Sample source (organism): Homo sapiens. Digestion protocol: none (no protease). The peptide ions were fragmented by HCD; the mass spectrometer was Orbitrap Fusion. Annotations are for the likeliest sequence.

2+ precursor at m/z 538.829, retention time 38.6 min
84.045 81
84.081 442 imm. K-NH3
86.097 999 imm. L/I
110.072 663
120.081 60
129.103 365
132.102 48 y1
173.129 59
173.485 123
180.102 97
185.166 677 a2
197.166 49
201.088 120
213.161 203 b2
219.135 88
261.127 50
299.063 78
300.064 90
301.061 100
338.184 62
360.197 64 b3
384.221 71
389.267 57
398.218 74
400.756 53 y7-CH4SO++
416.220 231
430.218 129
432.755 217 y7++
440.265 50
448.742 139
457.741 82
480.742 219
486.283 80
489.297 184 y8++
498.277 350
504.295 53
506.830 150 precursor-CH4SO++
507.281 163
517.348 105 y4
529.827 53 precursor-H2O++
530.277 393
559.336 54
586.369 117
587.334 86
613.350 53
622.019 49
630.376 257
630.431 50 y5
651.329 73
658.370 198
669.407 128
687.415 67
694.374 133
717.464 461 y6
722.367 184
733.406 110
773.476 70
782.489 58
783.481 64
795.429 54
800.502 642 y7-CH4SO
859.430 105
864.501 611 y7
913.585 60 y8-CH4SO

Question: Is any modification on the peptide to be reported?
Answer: Yes. The peptide carries the following: oxidation on M3.

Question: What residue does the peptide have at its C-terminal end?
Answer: Leucine or isoleucine, symbol L/I.

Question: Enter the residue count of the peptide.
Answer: Its length is 9 residues.

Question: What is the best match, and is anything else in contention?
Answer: VIM[+15.9949]SIRTKL
ID confidence: 0.99
Likely interfering peptide: RLFSM[+15.9949]AHTV [z=2] - y2 219.135, b4 504.295, b5 651.329, b6 722.367, b7 859.430